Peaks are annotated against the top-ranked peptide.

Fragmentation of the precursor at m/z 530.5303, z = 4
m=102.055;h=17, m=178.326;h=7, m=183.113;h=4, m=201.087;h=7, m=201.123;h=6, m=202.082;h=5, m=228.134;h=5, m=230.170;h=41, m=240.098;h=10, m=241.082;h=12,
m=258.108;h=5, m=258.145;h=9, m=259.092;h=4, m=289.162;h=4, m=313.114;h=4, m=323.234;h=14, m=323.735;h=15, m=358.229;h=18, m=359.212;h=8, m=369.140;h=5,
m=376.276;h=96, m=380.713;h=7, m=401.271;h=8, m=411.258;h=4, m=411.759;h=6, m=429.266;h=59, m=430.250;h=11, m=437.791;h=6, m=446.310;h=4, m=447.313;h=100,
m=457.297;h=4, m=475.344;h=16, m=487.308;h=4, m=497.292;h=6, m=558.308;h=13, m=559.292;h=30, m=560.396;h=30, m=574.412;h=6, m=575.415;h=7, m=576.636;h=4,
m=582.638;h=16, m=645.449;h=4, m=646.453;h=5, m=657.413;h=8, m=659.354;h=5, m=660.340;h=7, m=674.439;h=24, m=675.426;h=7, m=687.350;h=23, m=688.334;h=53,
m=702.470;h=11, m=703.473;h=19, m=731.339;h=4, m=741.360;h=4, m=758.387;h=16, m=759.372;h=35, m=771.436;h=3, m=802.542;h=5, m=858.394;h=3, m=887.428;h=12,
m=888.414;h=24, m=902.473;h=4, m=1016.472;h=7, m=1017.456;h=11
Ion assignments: 376.28: y1 | 447.31: y2 | 560.40: y3 | 674.44: y4 | 358.23: b1 | 429.27: b2 | 558.31: b3 | 687.35: b4 | 758.39: b5 | 887.43: b6 | 1016.47: b7 | 657.41: y4-NH3 | 411.26: b2-H2O | 741.36: b5-NH3 | 401.27: a2 | 659.35: a4 | 201.09: int(AE) | 202.08: int(SN) | 228.13: int(NL) | 240.10: int(EQ-H2O) | 241.08: int(EE-H2O) | 258.11: int(EQ) | 259.09: int(EE) | 102.06: immonium E | 230.17: intact tag
Interpretation: [+229.1629]-QAEEAEEQSNVNLAK[+229.1629] selected as M+1 (60%); or [+229.1629]-QAEEAEEQ[+0.9840]SNVNLAK[+229.1629] (10%); or [+229.1629]-QAEEAEEQSN[+0.9840]VNLAK[+229.1629] (10%)
Precursor neutral mass: 2118.092 Da (M+1 peak)

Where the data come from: Biological source: Mus musculus. Sample conditions: strain: C57BL/6J; material: quadriceps muscle; extract: TiO2 phosphopeptide enrichment (acetyl-lysine flow-through); sex: male; mixed groups: young, aged, aged + Corylin, pooled reference. Enzyme: trypsin. For these measurements the instrument was Orbitrap Fusion Lumos.